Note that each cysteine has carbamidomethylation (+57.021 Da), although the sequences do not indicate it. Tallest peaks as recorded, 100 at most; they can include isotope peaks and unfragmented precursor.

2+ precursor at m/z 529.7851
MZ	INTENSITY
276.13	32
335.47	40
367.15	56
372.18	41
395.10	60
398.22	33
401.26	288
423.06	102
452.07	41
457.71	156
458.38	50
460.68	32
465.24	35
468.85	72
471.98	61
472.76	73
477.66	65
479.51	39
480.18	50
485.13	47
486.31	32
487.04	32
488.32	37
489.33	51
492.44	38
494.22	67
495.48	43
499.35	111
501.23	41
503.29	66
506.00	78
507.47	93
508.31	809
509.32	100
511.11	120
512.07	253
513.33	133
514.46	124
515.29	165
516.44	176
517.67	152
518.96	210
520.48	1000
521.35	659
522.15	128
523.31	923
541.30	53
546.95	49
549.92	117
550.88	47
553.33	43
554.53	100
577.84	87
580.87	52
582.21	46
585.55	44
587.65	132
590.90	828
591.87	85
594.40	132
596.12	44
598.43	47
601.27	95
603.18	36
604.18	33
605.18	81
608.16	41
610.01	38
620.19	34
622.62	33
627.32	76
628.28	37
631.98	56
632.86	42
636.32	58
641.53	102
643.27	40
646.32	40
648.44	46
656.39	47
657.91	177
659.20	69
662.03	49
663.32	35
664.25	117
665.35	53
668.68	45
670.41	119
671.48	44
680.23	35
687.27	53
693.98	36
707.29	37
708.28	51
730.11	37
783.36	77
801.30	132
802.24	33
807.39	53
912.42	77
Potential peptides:
  (carb)-TLHQIFEK	80%
Peak annotations: precursor-H2O++ = 520.48, b4 = 523.31, y6++ = 401.26, y7++ = 457.71, y6 = 801.30, y5 = 664.25, y3 = 423.06, b7 = 912.42, b3 = 395.10, b5 = 636.32, a3 = 367.15, y5 isotope = 665.35, y6 isotope = 802.24, y2 = 276.13

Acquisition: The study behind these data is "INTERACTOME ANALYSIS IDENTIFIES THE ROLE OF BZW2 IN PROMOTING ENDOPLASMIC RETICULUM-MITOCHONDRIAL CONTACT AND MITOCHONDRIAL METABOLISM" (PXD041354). The sample was sourced from Homo sapiens. The digest was prepared with trypsin. Instrument and fragmentation method: Orbitrap Fusion, CID. Fragment masses are of low resolution, good to about 0.5 m/z.